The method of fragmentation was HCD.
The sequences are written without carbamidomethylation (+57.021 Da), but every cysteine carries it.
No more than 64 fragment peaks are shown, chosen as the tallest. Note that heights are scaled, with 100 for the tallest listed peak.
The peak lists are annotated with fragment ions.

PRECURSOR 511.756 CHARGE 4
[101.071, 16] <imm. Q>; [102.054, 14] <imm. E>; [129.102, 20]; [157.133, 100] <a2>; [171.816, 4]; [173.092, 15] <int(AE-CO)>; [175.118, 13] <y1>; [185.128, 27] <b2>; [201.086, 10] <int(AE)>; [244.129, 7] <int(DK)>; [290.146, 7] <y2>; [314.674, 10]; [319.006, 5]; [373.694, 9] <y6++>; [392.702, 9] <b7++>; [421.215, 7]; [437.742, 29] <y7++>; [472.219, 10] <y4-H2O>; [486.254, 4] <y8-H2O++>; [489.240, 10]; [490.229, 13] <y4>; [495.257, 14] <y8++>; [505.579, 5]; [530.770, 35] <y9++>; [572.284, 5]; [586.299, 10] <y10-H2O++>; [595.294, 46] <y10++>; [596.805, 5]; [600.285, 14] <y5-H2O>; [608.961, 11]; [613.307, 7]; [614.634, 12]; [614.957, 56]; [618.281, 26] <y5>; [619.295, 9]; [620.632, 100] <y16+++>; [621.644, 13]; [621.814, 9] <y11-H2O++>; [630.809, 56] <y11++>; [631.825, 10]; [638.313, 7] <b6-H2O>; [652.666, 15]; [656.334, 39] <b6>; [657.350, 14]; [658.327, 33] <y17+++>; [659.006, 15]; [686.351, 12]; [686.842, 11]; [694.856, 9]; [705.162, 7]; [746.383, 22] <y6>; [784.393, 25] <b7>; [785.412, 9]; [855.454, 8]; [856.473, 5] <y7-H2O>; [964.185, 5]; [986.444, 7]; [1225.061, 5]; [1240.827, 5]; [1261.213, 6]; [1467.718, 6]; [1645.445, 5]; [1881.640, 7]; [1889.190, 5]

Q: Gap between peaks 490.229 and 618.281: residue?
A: A difference of 128.052 is observed; it matches glutamine (Q), residue mass 128.059.

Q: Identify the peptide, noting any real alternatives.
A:
1. AIDRAEQAEADKKQAEDR - secure